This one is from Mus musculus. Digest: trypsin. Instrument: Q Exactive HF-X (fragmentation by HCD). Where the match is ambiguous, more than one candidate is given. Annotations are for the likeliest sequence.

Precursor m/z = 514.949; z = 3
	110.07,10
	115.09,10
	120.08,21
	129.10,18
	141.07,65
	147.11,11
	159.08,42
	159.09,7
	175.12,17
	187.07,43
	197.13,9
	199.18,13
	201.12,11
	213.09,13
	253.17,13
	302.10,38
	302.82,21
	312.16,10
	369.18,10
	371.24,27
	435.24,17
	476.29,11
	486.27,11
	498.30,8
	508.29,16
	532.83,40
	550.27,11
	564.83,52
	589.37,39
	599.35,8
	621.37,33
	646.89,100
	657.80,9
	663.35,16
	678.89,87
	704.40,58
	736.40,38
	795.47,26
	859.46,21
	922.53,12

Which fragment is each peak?
a2 = 159.08, y1 = 175.12, b2 = 187.07, PV internal = 197.13, b3 = 302.10, y3-64 = 371.24, y3 = 435.24, y8-64(2+) = 476.29, y4-64 = 486.27, DLLR internal = 498.30, y8(2+) = 508.29, y9-64(2+) = 532.83, y4 = 550.27, y9(2+) = 564.83, y10-64(2+) = 589.37, y5-64 = 599.35, y10(2+) = 621.37, y11-64(2+) = 646.89, y5 = 663.35, y11(2+) = 678.89, y12-64(2+) = 704.40, y12(2+) = 736.40, y7-64 = 795.47, y7 = 859.46

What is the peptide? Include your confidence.
  ADDLLRPVLDM[+15.9949]LR (0.99)